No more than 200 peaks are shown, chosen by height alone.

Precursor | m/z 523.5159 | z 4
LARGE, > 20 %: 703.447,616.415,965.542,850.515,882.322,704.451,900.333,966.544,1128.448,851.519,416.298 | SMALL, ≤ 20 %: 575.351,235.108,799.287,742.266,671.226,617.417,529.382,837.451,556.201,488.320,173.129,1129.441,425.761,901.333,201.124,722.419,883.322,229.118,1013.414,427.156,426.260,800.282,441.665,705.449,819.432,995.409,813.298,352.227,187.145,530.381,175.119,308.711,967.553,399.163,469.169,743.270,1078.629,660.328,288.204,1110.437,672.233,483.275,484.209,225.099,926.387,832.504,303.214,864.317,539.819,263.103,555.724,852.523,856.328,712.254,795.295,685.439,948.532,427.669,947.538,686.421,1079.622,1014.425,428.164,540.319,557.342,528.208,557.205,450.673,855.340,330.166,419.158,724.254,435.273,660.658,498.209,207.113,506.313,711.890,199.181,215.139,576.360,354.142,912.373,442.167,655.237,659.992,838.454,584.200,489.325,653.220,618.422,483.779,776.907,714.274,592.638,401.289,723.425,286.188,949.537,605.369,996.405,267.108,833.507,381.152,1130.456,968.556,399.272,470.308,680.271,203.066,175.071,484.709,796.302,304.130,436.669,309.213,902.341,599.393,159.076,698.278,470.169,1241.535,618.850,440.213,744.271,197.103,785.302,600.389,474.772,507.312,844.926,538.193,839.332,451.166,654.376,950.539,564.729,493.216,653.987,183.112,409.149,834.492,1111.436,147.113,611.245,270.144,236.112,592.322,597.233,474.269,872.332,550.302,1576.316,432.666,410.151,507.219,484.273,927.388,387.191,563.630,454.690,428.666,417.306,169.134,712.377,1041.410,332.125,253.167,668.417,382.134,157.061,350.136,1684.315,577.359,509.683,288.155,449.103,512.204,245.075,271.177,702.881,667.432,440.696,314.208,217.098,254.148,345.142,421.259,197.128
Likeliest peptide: ISDSHEDAGTLDFSSLLRK 99%
Molecular formula: C89H143N25O33
Monoisotopic mass: 2090.0280 Da
Intensity explained: 56%
Bond coverage: 17 of 18
Precursor neutral mass: 2090.034 Da
Residues whose order the peaks leave open: H5-E6
Fragment annotation:
147.113	y1
157.061	int SS-H2O
159.076	int GT
173.129	a2
175.071	int SS
183.112	b2-H2O
187.145	int TL-CO
197.103	int SH-CO
197.128	int TL-H2O
201.124	b2
203.066	int SD
207.113	int FS-CO
215.139	int TL
217.098	int FS-H2O
225.099	int SH
229.118	int LD
235.108	int FS
236.112	int FS isotope
245.075	int ED
263.103	int DF
267.108	int HE
286.188	y2-NH3
288.155	a3
303.214	y2
308.711	y5 2+
309.213	y5 2+ isotope
314.208	int SLL
330.166	int TLD
332.125	int DFS-H2O
345.142	int DAGT
350.136	int DFS
352.227	y6 2+
354.142	int SHE
382.134	int HED
399.272	y3-NH3
416.298	y3
425.761	y7 2+
426.260	y7 2+ isotope
427.156	int SDSH
469.169	int DSHE
470.169	int DSHE isotope
470.308	int SLLR
474.269	y8-H2O 2+
474.772	y8-H2O 2+ isotope
483.275	y8 2+
483.779	y8 2+ isotope
498.209	b10-H2O 2+
507.219	b10 2+
529.382	y4
530.381	y4 isotope
539.819	y9 2+
540.319	y9 2+ isotope
563.630	y15 3+
592.638	y16 3+
599.393	y5-NH3
616.415	y5
617.417	y5 isotope
618.422	y5 2nd isotope
618.850	y11 2+
654.376	y12 2+
659.992	y18 3+
660.328	y18 3+ isotope
660.658	y18 3+ 2nd isotope
685.439	y6-H2O
686.421	y6-NH3
702.881	y13-H2O 2+
703.447	y6
704.451	y6 isotope
705.449	y6 2nd isotope
711.890	y13 2+
832.504	y7-H2O
833.507	y7-H2O isotope
844.926	y15 2+
850.515	y7
851.519	y7 isotope
852.523	y7 2nd isotope
855.340	b8
912.373	b9
947.538	y8-H2O
965.542	y8
966.544	y8 isotope
967.553	y8 2nd isotope
968.556	y8 3rd isotope
995.409	b10-H2O
996.405	b10-H2O isotope
1013.414	b10
1014.425	b10 isotope
1078.629	y9
1241.535	b12

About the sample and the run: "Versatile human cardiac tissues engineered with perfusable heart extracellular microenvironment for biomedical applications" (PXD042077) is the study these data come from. Organism(s): Sus scrofa domesticus. Experimental condition: material: decellularized heart extracellular matrix hydrogel. The protein sample was treated with trypsin for digestion. Tandem mass spectra were obtained on Q Exactive HF by means of HCD fragmentation.